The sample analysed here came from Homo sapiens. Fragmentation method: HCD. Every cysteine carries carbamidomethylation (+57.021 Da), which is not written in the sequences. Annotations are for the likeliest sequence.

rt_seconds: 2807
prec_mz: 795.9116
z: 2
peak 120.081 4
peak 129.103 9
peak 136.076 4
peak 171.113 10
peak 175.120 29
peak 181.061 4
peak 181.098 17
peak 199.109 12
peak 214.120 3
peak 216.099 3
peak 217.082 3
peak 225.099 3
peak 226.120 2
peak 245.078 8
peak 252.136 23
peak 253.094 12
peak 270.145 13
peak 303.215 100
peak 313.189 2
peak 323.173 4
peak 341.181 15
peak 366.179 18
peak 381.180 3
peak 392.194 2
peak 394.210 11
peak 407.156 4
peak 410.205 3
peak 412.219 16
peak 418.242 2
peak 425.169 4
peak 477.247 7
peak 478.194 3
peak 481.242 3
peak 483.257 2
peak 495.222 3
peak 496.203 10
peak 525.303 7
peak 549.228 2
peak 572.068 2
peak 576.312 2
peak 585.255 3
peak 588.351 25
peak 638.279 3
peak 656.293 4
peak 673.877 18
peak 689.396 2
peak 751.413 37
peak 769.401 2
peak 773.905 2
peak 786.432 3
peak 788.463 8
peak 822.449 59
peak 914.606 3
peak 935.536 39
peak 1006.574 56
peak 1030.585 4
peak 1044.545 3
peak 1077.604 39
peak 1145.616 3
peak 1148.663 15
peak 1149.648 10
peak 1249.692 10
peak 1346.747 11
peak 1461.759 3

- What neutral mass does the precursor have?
  Result 1589.809 Da; calc: (m/z − 1.00728) × 2.

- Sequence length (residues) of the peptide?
  15 residues long.

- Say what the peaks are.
  175.12 y1; 303.22 y2; 418.24 y3; 588.35 y5; 751.41 y6; 822.45 y7; 935.54 y8; 1006.57 y9; 1077.60 y10; 1249.69 y12; 1346.75 y13; 673.88 y13²⁺; 245.08 b2; 585.26 b6; 656.29 b7; 425.17 b4-H2O; 496.20 b5-H2O; 638.28 b7-H2O; 217.08 a2; 171.11 internal-GL; 181.10 internal-PT-H2O; 199.11 internal-PT; 214.12 internal-AAA; 252.14 internal-PTA-H2O; 270.15 internal-PTA; 341.18 internal-PTAA; 412.22 internal-PTAAA; 525.30 internal-PTAAAI; 136.08 immonium Y

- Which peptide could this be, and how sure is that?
    N(deam)EPTAAAIAYGLDKR | confident, 99%

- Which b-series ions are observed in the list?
  b2, b6 and b7.

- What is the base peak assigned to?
  The peak at m/z 303.215 comes from y2, that is, the last 2 residues (KR), charge 1+.

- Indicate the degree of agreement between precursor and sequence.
  Calculation gives m/z 795.9097, hence an error of +2.3 ppm.

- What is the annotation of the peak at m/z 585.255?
  Assignment for m/z 585.255: b6, i.e. the first 6 residues (NEPTAA), charge 1+.